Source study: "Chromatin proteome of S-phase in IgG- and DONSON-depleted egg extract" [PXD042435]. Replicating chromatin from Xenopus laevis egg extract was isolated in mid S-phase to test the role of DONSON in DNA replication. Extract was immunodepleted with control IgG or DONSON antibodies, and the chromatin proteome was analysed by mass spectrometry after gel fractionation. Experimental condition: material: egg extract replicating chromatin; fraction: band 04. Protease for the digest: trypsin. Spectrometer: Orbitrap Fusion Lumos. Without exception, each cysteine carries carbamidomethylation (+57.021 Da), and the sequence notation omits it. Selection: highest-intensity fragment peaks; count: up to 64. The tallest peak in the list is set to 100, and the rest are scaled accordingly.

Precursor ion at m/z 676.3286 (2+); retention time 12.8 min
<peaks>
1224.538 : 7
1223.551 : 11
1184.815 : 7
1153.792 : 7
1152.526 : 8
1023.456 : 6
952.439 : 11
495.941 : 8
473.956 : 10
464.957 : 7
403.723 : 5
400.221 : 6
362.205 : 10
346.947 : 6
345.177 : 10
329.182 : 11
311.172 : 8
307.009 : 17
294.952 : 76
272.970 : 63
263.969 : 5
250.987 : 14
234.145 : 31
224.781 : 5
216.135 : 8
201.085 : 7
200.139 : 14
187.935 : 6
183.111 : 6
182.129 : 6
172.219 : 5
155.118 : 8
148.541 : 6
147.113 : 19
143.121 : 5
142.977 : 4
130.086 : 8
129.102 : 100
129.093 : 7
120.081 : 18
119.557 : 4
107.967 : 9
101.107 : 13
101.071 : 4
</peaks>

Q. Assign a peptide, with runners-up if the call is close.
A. KAEAGAEEGFQSK, confident, 99%

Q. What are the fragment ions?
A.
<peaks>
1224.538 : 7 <none>
1223.551 : 11 <y12>
1184.815 : 7 <none>
1153.792 : 7 <none>
1152.526 : 8 <y11>
1023.456 : 6 <y10>
952.439 : 11 <y9>
495.941 : 8 <none>
473.956 : 10 <none>
464.957 : 7 <none>
403.723 : 5 <none>
400.221 : 6 <b4>
362.205 : 10 <y3>
346.947 : 6 <none>
345.177 : 10 <y3-NH3>
329.182 : 11 <b3>
311.172 : 8 <b3-H2O>
307.009 : 17 <none>
294.952 : 76 <none>
272.970 : 63 <none>
263.969 : 5 <none>
250.987 : 14 <none>
234.145 : 31 <y2>
224.781 : 5 <none>
216.135 : 8 <y2-H2O>
201.085 : 7 <none>
200.139 : 14 <b2>
187.935 : 6 <none>
183.111 : 6 <b2-NH3>
182.129 : 6 <b2-H2O>
172.219 : 5 <none>
155.118 : 8 <none>
148.541 : 6 <none>
147.113 : 19 <y1>
143.121 : 5 <none>
142.977 : 4 <none>
130.086 : 8 <y1-NH3>
129.102 : 100 <y1-H2O>
129.093 : 7 <none>
120.081 : 18 <imm. F>
119.557 : 4 <none>
107.967 : 9 <none>
101.107 : 13 <a1>
101.071 : 4 <imm. Q>
</peaks>